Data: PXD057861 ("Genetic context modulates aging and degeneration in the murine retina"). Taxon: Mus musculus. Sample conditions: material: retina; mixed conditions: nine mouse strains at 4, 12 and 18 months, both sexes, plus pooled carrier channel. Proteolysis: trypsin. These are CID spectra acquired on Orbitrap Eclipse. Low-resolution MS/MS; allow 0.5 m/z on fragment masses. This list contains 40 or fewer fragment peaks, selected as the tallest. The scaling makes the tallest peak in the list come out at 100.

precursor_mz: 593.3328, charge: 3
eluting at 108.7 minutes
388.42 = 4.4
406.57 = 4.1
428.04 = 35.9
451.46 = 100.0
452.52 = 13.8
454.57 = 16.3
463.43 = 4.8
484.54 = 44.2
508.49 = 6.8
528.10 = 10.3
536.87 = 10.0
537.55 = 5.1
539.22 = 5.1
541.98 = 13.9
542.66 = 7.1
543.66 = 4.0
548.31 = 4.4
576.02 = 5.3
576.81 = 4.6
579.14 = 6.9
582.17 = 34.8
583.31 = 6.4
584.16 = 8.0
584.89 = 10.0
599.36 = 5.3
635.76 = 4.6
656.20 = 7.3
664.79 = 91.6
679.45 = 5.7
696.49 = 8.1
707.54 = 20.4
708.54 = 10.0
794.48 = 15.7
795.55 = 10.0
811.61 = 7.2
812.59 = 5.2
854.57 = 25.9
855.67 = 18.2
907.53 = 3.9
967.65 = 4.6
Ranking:
1. [+304.2071]-ASMLFLDNMK[+304.2071] | 0.99
PTMs: a TMTpro tag on the N-terminus and a TMTpro tag on K10
Theoretical neutral mass: 1776.9763 Da
Precursor error: +0.1 ppm
Matched intensity: 71%
Bonds covered: 6 of 9
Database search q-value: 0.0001
Taxon: Mus musculus
Measured neutral mass: 1776.977 Da
Order taken from the database: A1-S2, M3-L4, N8-M9
Annotation:
388.42 = 4.4 "none"
406.57 = 4.1 "none"
428.04 = 35.9 "b5++"
451.46 = 100.0 "y1"
452.52 = 13.8 "y1 M+1"
454.57 = 16.3 "none"
463.43 = 4.8 "b2"
484.54 = 44.2 "b6++"
508.49 = 6.8 "none"
528.10 = 10.3 "none"
536.87 = 10.0 "none"
537.55 = 5.1 "none"
539.22 = 5.1 "none"
541.98 = 13.9 "b7++"
542.66 = 7.1 "none"
543.66 = 4.0 "none"
548.31 = 4.4 "none"
576.02 = 5.3 "none"
576.81 = 4.6 "none"
579.14 = 6.9 "none"
582.17 = 34.8 "none"
583.31 = 6.4 "none"
584.16 = 8.0 "y7-H2O++"
584.89 = 10.0 "none"
599.36 = 5.3 "none"
635.76 = 4.6 "none"
656.20 = 7.3 "none"
664.79 = 91.6 "b9++"
679.45 = 5.7 "none"
696.49 = 8.1 "y3"
707.54 = 20.4 "b4"
708.54 = 10.0 "b4 M+1"
794.48 = 15.7 "y4-NH3"
795.55 = 10.0 "y4-NH3 M+1"
811.61 = 7.2 "y4"
812.59 = 5.2 "none"
854.57 = 25.9 "b5"
855.67 = 18.2 "b5 M+1"
907.53 = 3.9 "none"
967.65 = 4.6 "b6"